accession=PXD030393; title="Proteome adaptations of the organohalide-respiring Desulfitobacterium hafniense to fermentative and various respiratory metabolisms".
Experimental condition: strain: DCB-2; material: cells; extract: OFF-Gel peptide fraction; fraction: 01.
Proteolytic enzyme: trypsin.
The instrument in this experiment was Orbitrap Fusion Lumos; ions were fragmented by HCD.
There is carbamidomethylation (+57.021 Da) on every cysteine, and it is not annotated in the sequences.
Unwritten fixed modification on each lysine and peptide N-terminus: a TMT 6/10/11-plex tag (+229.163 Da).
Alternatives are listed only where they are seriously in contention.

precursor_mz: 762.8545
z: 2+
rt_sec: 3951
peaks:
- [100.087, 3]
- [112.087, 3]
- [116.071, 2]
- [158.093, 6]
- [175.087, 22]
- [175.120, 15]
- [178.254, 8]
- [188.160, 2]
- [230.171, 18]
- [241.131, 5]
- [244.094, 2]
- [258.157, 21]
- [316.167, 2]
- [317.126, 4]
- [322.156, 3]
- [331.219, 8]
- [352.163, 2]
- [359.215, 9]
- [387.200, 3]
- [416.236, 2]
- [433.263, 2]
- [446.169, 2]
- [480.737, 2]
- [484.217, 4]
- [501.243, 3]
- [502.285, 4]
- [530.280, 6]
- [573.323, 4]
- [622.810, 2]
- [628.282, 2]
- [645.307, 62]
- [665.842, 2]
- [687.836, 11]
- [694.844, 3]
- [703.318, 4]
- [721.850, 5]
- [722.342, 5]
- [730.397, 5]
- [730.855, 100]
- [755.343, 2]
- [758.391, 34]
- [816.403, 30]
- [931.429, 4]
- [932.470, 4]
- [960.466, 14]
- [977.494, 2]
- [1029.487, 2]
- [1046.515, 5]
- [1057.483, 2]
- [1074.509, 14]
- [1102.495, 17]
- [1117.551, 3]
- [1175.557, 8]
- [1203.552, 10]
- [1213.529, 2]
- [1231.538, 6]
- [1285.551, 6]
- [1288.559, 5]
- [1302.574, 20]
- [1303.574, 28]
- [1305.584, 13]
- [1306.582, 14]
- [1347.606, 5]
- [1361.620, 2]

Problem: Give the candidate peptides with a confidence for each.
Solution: EGNDLW[Oxidation]NEM[Oxidation]R
Match confidence: 0.90

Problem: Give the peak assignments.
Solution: 112.087 (imm. R-17), 158.093 (y1-17), 175.120 (y1), 230.171 (tag ion), 258.157 (y2-64), 322.156 (y2), 331.219 (a1), 359.215 (b1), 387.200 (y3-64), 416.236 (b2), 446.169 (int W[Oxidation]NE), 501.243 (y4-64), 502.285 (a3), 530.280 (b3), 628.282 (b4-17), 645.307 (b4), 703.318 (y5-64), 730.397 (a5), 730.855 (parent-64(2+)), 758.391 (b5), 816.403 (y6-64), 931.429 (y7-64), 932.470 (a6), 960.466 (b6), 1046.515 (a7), 1057.483 (b7-17), 1074.509 (b7), 1102.495 (y9-64), 1175.557 (a8), 1203.552 (b8)

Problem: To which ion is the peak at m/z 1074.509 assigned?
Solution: The peak at m/z 1074.509 is the ion b7, which here means the first 7 residues (EGNDLWN), charge 1+.